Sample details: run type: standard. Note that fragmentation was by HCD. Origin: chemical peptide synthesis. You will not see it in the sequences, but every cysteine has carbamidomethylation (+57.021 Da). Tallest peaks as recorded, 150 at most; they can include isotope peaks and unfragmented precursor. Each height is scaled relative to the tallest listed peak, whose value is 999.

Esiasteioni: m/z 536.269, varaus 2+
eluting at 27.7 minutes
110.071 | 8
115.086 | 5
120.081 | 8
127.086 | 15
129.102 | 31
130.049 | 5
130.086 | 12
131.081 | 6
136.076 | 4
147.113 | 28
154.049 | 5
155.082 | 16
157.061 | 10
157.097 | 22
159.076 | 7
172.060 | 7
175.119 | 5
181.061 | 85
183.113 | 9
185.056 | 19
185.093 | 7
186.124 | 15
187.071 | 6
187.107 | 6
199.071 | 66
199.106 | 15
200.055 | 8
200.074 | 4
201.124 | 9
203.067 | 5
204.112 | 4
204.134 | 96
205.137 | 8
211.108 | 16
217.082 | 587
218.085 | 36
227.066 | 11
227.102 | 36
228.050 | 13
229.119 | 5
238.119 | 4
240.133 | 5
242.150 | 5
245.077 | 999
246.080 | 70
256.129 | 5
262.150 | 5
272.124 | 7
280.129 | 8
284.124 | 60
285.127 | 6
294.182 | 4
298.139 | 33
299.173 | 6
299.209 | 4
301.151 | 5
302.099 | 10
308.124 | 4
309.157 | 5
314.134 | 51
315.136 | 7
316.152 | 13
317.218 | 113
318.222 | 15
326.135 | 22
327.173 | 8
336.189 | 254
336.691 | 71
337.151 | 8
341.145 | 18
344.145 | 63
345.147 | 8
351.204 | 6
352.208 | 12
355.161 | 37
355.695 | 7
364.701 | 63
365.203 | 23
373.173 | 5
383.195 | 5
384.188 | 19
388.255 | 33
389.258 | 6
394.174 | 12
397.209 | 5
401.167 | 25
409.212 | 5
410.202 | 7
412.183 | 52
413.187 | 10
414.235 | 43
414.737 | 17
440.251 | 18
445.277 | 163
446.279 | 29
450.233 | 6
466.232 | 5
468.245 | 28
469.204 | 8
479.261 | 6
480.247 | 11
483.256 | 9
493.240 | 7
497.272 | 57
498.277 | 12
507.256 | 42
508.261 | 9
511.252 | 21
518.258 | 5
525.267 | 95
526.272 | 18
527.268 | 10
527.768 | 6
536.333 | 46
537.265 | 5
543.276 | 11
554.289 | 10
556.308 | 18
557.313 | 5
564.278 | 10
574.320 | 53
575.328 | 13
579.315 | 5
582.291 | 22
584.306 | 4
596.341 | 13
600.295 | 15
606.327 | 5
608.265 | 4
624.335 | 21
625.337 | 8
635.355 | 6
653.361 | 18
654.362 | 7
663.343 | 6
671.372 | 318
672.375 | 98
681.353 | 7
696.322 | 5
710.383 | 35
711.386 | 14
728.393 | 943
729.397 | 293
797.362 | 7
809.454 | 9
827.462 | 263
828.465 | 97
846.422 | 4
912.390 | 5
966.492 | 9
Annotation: GP-CO internal at 127.09 | y(1)-H2O at 129.10 | y(1)-NH3 at 130.09 | y(1) at 147.11 | GP internal at 155.08 | VG internal at 157.10 | EG-CO internal at 159.08 | y(2)-H2O at 186.12 | EG internal at 187.07 | y(2)-NH3 at 187.11 | PE-CO internal at 199.11 | EV-CO internal at 201.12 | y(2) at 204.13 | y(2) M+1 at 205.14 | EV-H2O internal at 211.11 | a(2) at 217.08 | a(2) M+1 at 218.09 | b(2)-H2O at 227.07 | PE internal at 227.10 | EV internal at 229.12 | GAL internal at 242.15 | b(2) at 245.08 | b(2) M+1 at 246.08 | GPE internal at 284.12 | GPE internal M+1 at 285.13 | GALG internal at 299.17 | y(3)-H2O at 299.21 | a(3) at 316.15 | y(3) at 317.22 | y(3) M+1 at 318.22 | b(3)-H2O at 326.14 | y(7) 2+ at 336.19 | y(7) 2+ M+1 at 336.69 | GPEG internal at 341.15 | b(3) at 344.15 | b(3) M+1 at 345.15 | PEGA internal at 355.16 | y(8)-H2O 2+ at 355.70 | y(8) 2+ at 364.70 | y(8) 2+ M+1 at 365.20 | a(4) at 373.17 | EVGP internal at 383.20 | y(4) at 388.26 | y(4) M+1 at 389.26 | b(4) at 401.17 | y(9) 2+ at 414.24 | y(9) 2+ M+1 at 414.74 | y(5) at 445.28 | y(5) M+1 at 446.28 | PEGAL internal at 468.25 | PEGALG internal at 525.27 | PEGALG internal M+1 at 526.27 | parent-H2O 2+ at 527.27 | parent-H2O 2+ M+1 at 527.77 | y(6)-H2O at 556.31 | y(6)-H2O M+1 at 557.31 | y(6) at 574.32 | y(6) M+1 at 575.33 | y(7)-H2O at 653.36 | y(7)-H2O M+1 at 654.36 | y(7) at 671.37 | y(7) M+1 at 672.38 | y(8)-H2O at 710.38 | y(8)-H2O M+1 at 711.39 | y(8) at 728.39 | y(8) M+1 at 729.40 | y(9)-H2O at 809.45 | y(9) at 827.46 | y(9) M+1 at 828.47
Best match: DEVGPEGALGK, secure, 99%
Calculated mass: 1070.5244 Da
Cleavages seen: 9 of 10